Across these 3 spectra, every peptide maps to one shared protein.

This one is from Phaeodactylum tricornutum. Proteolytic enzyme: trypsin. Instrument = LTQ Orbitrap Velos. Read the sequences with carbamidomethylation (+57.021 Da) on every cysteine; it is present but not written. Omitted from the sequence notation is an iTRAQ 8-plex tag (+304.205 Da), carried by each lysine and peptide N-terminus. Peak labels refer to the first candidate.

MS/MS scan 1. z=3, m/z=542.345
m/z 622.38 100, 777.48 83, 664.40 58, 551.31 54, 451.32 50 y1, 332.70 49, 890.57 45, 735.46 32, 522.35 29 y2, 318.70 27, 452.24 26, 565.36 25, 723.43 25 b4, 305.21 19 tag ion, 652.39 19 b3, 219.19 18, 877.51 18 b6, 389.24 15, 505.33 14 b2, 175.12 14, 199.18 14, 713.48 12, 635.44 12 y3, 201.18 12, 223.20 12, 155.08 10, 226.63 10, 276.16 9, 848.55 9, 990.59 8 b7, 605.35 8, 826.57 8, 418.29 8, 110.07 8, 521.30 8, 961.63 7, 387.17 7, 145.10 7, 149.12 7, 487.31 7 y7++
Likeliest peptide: TVFAPGLLAK (firm, 99%)

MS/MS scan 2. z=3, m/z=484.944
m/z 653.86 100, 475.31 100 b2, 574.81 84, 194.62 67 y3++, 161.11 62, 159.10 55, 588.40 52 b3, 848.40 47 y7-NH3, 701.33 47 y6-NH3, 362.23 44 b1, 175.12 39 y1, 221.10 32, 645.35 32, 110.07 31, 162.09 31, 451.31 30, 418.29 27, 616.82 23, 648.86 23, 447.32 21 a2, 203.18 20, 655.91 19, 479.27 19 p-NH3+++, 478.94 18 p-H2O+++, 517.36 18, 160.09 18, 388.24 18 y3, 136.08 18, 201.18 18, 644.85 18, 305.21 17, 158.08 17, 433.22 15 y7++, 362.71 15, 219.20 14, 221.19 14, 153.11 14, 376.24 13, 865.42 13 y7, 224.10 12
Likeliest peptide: GLIFSQDRGR (firm, 98%)

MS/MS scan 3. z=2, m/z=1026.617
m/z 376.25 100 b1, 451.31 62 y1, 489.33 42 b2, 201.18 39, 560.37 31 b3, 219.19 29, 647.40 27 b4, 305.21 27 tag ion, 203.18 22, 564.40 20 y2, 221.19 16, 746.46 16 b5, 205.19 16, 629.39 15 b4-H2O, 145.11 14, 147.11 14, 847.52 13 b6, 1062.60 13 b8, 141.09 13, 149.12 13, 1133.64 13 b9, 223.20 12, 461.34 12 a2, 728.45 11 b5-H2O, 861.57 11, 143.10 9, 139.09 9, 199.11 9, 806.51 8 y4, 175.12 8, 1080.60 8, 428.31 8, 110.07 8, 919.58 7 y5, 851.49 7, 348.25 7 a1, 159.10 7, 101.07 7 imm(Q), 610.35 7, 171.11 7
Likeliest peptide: AIASVTSQALNQIK (firm, 99%)

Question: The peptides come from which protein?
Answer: Mg-protoporphyrin IX chelatase (PHATRDRAFT_50740, B7FTA2).

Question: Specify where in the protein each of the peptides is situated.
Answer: TVFAPGLLAK (220-229), GLIFSQDRGR (520-529), AIASVTSQALNQIK (785-798).

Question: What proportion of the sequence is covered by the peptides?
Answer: 34 of 800 residues; coverage 4%.